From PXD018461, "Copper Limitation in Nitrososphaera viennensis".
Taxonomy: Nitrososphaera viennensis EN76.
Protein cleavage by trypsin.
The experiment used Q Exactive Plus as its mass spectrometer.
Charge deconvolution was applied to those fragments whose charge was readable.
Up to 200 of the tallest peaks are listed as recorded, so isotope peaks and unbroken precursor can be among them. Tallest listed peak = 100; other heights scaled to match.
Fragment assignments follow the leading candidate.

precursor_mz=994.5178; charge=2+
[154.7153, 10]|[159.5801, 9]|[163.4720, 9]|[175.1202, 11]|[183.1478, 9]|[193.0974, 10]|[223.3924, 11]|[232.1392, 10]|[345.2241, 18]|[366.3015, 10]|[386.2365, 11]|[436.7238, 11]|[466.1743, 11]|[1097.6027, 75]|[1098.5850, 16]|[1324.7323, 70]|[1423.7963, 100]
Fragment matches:
175.1202 y1
193.0974 a2
232.1392 y2
345.2241 y3
466.1743 b4
1097.6027 y9
1324.7323 y11
1423.7963 y12
Interpretation: GYMNVVNLAELYYILGR
Reliability: probable, 90%
Molecular formula: C92H142N22O25S
From protein: PilT protein domain protein (NVIE_009390, A0A060HER6)